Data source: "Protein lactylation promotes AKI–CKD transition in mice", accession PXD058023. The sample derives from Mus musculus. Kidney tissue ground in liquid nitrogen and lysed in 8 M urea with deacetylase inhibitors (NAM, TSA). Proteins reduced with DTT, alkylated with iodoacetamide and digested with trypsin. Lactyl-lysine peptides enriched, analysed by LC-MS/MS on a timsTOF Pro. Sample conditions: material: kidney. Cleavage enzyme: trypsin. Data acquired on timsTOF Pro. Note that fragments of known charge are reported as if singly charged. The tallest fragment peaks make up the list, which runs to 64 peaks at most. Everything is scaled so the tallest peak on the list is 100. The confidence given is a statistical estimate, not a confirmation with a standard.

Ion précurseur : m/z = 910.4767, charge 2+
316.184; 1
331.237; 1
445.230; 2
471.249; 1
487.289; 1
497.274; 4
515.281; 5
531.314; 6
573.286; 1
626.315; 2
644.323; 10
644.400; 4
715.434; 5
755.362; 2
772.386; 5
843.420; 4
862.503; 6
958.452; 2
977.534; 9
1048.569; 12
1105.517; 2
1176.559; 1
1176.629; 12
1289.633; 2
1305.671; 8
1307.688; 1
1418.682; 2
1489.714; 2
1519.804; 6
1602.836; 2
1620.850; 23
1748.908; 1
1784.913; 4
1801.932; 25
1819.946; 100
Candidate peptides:
1. AQTK(hib)EQADFAIEALAK	45%
2. AQTK(hib)EQADFALEALAK	45%
The sequence fits with Ile and with Leu.
Precursor neutral mass: 1818.939 Da
Ions assigned (best match): 1819.946: p, 1620.850: y14, 1176.629: y11, 1048.569: y10, 644.323: b5, 977.534: y9, 1305.671: y12, 531.314: y5, 1519.804: y13, 862.503: y8, 515.281: b4, 772.386: b6, 715.434: y7, 843.420: b7, 497.274: b4-H2O, 644.400: y6, 958.452: b8, 626.315: b5-H2O, 1105.517: b9, 1602.836: y14-H2O, 1489.714: b13, 445.230: TK(hib)E internal, 755.362: b6-NH3, 1418.682: b12, 1289.633: b11, 1748.908: y15, 331.237: y3, 573.286: QTK(hib)E internal, 487.289: a4, 1176.559: b10